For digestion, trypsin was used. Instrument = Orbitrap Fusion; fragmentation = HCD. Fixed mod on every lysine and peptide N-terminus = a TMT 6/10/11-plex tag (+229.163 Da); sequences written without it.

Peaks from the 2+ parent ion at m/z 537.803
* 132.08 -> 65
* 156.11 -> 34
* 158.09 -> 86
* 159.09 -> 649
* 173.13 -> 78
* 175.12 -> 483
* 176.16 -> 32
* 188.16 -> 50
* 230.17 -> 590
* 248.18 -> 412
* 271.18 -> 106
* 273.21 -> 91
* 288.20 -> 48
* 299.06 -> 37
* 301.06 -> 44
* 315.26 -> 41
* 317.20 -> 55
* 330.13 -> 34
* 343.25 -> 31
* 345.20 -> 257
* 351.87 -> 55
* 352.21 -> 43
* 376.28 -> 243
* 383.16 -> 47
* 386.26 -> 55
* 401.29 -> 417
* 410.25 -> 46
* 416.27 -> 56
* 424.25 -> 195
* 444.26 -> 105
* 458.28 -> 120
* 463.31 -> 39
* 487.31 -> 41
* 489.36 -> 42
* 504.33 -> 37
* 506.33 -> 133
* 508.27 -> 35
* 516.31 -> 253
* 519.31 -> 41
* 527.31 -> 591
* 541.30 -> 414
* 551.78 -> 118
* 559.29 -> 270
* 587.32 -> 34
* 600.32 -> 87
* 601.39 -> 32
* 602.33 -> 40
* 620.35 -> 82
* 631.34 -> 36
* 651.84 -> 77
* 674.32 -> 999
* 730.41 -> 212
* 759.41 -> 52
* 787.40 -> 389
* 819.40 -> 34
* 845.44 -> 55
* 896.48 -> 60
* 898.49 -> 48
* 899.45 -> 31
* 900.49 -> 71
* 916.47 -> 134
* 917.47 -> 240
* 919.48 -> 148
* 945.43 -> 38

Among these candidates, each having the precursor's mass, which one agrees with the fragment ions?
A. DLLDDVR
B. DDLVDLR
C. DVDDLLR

C

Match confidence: confident, 99%
Ion assignments: 158.09 (y_1-NH3); 175.12 (y_1); 230.17 (tag ion); 271.18 (y_2-NH3); 288.20 (y_2); 317.20 (a_1); 330.13 (int(VDD)); 345.20 (b_1); 401.29 (y_3); 416.27 (a_2); 444.26 (b_2); 516.31 (y_4); 559.29 (b_3); 631.34 (y_5); 674.32 (b_4); 730.41 (y_6); 759.41 (a_5); 787.40 (b_5); 900.49 (b_6)